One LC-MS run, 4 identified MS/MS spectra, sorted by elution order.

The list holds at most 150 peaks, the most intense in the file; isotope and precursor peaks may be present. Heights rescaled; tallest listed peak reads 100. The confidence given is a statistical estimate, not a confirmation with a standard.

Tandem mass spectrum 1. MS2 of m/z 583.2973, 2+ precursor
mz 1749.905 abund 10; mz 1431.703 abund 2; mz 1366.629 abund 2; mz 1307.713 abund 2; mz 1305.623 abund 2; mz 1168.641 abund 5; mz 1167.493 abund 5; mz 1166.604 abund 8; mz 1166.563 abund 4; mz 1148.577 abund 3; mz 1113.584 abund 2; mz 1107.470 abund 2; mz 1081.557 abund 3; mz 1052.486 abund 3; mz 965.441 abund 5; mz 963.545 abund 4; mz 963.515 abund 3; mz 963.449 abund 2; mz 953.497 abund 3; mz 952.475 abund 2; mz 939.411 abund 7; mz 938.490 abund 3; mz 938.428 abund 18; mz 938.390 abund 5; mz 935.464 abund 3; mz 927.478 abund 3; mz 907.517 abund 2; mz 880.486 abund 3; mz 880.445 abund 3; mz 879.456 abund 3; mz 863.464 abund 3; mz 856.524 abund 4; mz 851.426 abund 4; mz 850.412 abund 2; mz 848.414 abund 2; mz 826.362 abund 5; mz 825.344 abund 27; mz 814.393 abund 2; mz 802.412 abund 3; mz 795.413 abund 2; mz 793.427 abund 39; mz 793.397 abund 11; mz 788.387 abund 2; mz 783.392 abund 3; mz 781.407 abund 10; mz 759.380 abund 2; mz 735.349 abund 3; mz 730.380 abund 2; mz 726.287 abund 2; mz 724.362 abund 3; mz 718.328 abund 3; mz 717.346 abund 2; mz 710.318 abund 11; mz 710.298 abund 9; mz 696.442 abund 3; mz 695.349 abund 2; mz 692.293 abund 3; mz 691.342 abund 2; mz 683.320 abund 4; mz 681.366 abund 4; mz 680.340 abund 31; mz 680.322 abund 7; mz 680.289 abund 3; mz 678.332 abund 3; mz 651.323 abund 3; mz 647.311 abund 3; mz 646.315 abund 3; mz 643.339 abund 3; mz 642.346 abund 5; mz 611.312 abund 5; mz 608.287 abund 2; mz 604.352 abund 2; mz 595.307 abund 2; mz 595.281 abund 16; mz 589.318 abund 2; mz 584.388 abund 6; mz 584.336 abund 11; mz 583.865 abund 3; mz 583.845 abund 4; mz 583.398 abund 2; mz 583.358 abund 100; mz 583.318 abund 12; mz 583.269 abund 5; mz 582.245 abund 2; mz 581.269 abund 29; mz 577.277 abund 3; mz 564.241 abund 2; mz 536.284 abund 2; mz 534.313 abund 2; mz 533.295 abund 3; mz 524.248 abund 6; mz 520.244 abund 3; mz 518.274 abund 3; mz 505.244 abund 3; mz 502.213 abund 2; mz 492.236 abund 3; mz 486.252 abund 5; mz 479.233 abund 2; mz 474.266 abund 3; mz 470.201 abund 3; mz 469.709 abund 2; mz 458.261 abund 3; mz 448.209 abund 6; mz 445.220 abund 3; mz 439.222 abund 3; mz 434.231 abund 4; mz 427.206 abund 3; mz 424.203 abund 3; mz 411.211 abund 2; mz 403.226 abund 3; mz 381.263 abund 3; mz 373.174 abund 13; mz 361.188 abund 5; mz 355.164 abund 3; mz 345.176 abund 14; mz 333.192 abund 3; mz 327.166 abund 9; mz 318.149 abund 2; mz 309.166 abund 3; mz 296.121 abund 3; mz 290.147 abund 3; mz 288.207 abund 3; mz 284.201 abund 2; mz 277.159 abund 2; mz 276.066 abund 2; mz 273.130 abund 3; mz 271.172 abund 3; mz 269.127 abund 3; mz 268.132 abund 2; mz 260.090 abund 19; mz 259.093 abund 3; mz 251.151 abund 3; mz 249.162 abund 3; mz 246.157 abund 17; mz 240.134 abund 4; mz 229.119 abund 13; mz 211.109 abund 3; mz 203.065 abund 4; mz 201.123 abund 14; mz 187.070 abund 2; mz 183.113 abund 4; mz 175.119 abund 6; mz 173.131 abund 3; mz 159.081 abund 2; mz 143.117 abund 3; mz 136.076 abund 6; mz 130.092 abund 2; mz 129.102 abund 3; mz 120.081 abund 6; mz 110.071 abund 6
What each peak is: 175.119 y1 +R, 246.157 y2 +A, 361.188 y3 +D, 524.248 y4 +Y, 581.269 y5 +G, 680.340 y6 +V, 793.427 y7 +I, 963.515 y9 +GI, 203.065 b2 +SD, 260.090 b3 +G, 373.174 b4 +I, 486.252 b5 +I, 642.346 b7 +VG, 564.241 y5-NH3, 355.164 b4-H2O, 345.176 a4, 458.261 a5, 136.076 imm Y
Ranking:
1. SDGIIVGYDAR (high, 99%)
Formula: C50H80N14O18; Precursor mass error: +2.2 ppm; Source protein: Phosphoglucomutase-2 (PGM2, A0A922S545)

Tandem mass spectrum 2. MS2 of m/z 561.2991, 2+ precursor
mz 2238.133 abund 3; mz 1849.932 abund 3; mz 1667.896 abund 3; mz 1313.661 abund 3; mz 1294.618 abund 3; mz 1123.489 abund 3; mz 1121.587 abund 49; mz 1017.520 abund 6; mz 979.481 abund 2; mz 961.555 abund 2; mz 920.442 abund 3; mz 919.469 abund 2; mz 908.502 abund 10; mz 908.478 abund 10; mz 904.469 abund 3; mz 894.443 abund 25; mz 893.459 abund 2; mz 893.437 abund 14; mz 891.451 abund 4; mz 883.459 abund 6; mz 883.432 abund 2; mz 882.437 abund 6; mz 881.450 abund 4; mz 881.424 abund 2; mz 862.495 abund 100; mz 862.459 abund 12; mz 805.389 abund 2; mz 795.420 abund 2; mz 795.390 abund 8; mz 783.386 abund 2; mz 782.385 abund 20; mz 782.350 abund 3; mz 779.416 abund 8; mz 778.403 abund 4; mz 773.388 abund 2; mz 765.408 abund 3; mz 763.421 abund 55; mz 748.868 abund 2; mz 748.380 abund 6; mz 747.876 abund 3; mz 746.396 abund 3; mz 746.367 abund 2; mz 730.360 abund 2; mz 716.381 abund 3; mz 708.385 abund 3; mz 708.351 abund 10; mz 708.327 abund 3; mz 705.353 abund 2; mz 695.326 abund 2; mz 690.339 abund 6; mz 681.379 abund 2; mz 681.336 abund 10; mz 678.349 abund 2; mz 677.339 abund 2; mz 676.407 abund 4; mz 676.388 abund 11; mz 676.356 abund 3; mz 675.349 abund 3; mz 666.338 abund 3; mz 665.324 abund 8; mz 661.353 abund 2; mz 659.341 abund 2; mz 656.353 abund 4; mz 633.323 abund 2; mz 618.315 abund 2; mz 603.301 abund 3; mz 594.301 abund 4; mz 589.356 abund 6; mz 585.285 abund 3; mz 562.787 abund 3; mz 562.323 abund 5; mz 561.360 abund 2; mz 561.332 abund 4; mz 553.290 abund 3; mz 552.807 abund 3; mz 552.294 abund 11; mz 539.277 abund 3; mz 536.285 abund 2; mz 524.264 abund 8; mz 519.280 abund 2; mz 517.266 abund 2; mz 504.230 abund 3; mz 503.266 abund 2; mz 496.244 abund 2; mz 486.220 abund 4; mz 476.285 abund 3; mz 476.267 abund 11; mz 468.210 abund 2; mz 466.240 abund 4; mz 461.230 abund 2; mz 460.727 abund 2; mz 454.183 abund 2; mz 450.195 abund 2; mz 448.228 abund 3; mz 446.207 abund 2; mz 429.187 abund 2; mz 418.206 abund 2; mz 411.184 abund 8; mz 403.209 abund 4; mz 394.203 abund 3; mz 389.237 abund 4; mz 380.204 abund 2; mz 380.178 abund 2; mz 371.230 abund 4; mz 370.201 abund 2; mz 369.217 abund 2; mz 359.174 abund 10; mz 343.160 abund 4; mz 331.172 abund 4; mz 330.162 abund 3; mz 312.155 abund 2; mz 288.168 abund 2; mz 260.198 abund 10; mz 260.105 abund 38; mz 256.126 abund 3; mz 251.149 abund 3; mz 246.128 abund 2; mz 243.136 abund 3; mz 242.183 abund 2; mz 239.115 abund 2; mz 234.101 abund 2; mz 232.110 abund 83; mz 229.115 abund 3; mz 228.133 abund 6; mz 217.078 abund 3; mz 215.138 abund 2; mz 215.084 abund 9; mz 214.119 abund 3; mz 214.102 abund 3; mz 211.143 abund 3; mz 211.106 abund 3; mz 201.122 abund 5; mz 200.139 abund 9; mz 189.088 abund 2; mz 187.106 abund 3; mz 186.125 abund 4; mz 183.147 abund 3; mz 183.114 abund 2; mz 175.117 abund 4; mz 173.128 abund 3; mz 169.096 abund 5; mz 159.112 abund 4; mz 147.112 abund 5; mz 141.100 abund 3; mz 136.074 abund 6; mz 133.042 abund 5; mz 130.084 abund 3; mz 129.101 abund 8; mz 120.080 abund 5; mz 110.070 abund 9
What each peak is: 147.112 y1 +K, 260.198 y2 +L, 389.237 y3 +E, 476.267 y4 +S, 589.356 y5 +I, 676.388 y6 +S, 763.421 y7 +S, 862.495 y8 +V, 961.555 y9 +V, 260.105 b2 +C(cam)V, 359.174 b3 +V, 446.207 b4 +S, 129.101 y1-H2O, 130.084 y1-NH3, 371.230 y3-H2O, 746.396 y7-NH3, 133.042 a1, 232.110 a2, 552.294 parent-H2O^2+, 1121.587 parent, 159.112 internal VS-CO, 169.096 internal VS-H2O, 173.128 internal SI-CO, 183.114 internal SI-H2O, 187.106 internal VS, 201.122 internal SI, 215.138 internal EL-CO, 243.136 internal EL
Ranking:
1. C(cam)VVSSISELK (high, 99%)
Formula: C47H84N12O17S; Precursor mass error: +3.4 ppm

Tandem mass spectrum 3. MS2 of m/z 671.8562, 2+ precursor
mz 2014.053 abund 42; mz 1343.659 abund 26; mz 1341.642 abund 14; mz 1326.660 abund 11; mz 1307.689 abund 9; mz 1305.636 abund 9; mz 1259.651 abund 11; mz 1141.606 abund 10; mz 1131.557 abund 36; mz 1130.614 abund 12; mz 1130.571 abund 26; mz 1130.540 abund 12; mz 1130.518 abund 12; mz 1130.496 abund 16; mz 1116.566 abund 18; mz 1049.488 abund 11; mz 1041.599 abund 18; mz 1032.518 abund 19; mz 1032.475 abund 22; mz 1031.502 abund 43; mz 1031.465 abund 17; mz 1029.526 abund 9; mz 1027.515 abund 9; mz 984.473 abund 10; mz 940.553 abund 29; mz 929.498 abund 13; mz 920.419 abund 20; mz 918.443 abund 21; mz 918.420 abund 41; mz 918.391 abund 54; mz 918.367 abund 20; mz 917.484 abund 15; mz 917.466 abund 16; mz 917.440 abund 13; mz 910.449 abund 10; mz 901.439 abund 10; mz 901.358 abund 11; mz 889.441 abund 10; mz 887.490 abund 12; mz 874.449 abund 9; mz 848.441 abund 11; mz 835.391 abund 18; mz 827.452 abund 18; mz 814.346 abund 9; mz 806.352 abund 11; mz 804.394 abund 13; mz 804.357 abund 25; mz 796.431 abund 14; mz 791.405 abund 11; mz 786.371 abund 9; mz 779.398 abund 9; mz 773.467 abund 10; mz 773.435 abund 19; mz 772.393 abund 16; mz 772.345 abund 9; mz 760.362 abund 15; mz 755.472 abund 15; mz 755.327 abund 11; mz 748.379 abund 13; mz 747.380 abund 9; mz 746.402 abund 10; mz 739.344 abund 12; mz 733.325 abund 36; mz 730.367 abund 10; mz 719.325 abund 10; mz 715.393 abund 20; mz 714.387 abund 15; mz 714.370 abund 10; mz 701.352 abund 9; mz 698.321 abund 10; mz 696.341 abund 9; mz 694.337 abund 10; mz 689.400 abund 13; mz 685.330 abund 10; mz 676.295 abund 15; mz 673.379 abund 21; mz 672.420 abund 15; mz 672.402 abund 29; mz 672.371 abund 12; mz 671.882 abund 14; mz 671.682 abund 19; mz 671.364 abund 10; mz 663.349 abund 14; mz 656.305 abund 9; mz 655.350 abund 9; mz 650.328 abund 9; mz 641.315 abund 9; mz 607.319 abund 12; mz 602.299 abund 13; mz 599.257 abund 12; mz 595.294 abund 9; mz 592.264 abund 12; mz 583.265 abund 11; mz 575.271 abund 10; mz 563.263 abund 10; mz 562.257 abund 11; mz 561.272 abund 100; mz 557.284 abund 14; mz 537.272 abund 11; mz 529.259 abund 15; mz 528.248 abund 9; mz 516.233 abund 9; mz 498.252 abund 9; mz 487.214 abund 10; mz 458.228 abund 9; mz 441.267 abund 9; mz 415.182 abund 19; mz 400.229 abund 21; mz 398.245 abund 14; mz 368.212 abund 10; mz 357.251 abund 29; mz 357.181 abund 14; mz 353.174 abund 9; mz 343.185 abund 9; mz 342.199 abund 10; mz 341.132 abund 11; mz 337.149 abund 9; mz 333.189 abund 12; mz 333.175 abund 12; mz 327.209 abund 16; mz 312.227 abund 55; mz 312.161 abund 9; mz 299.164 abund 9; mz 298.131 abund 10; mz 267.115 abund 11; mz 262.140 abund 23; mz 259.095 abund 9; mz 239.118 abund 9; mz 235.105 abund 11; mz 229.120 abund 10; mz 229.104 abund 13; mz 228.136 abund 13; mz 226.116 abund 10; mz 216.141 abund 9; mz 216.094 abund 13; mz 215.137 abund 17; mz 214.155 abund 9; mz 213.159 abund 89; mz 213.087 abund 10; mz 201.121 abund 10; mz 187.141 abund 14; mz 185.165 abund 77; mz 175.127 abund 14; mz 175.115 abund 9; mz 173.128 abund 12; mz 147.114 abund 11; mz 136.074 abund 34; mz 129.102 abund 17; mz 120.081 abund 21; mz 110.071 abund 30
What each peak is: 147.114 y1 +K, 262.140 y2 +D, 333.175 y3 +A, 561.272 y5 +PM, 676.295 y6 +D, 733.325 y7 +G, 804.357 y8 +A, 918.391 y9 +N, 1031.465 y10 +I, 1130.540 y11 +V, 213.159 b2 +VI, 312.227 b3 +V, 129.102 y1-H2O, 901.358 y9-NH3, 185.165 a2, 663.349 parent-NH3^2+, 1032.475 y10 iso1
Ranking:
1. VIVINAGDPMADK (high, 99%)
Formula: C58H99N15O19S; Precursor mass error: +1.2 ppm

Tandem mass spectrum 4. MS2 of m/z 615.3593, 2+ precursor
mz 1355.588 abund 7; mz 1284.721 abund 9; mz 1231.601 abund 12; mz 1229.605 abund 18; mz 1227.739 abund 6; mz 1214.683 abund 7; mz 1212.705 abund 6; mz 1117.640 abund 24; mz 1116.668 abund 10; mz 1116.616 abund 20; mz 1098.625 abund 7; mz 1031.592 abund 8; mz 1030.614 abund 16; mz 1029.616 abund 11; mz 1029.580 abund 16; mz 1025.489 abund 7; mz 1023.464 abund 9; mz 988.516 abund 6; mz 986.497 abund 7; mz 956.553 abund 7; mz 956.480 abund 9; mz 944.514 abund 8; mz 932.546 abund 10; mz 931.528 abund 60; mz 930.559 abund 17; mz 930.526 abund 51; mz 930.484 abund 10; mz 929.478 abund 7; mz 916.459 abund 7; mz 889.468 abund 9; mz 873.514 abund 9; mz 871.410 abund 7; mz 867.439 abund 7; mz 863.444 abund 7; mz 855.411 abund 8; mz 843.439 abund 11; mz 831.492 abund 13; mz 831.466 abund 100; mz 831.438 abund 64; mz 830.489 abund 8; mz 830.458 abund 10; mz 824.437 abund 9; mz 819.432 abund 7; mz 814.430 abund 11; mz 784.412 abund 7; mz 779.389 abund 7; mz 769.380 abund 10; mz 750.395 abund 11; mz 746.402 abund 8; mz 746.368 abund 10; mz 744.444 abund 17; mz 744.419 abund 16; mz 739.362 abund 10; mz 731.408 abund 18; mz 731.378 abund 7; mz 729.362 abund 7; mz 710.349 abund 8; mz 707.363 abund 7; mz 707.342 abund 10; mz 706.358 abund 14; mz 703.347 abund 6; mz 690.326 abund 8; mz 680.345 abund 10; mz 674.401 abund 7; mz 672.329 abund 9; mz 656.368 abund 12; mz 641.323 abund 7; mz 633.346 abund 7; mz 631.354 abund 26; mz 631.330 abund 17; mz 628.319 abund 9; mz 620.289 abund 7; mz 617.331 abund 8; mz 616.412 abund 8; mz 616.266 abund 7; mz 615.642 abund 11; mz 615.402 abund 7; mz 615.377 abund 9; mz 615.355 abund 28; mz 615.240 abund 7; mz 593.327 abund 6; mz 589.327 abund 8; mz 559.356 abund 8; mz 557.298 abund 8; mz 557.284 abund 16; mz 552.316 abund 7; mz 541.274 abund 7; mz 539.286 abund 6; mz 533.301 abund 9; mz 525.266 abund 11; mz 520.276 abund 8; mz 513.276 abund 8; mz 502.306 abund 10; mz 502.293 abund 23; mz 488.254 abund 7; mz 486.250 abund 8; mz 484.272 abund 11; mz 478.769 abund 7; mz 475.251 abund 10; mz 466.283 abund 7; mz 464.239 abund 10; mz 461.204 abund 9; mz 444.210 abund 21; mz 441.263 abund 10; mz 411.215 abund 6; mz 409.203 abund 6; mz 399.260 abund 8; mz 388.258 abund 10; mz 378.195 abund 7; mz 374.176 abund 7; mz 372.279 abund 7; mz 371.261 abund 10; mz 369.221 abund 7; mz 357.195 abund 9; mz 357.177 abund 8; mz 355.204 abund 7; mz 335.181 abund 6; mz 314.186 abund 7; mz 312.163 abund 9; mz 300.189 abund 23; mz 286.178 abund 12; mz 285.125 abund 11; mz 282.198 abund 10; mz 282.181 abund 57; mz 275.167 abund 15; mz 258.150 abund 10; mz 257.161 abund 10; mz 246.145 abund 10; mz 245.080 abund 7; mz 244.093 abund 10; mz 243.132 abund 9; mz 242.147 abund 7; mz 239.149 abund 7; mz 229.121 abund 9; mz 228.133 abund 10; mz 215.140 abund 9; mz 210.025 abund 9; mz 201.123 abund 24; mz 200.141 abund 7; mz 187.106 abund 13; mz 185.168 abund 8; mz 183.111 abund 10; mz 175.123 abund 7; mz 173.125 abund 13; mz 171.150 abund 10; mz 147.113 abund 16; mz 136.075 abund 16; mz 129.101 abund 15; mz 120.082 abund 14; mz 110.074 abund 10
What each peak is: 147.113 y1 +K, 275.167 y2 +Q, 388.258 y3 +I, 502.293 y4 +N, 631.330 y5 +E, 744.419 y6 +I, 831.466 y7 +S, 930.526 y8 +V, 1029.580 y9 +V, 1116.616 y10 +S, 201.123 b2 +IS, 300.189 b3 +V, 399.260 b4 +V, 129.101 y1-H2O, 258.150 y2-NH3, 814.430 y7-NH3, 1098.625 y10-H2O, 183.111 b2-H2O, 282.181 b3-H2O, 824.437 b8-H2O, 173.125 a2, 371.261 a4, 615.355 parent^2+, 357.177 internal IEN
Ranking:
1. ISVVSIENIQK (high, 99%)
Formula: C54H96N14O18; Precursor mass error: +1.1 ppm; Source protein: NIF3-like protein 1 (NIF3L1_1, A0A922LZB2)

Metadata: The material is from Schistosoma haematobium. Recorded for this sample: strain: Egyptian strain. The protein sample was treated with trypsin for digestion. For these measurements the instrument was TripleTOF 5600.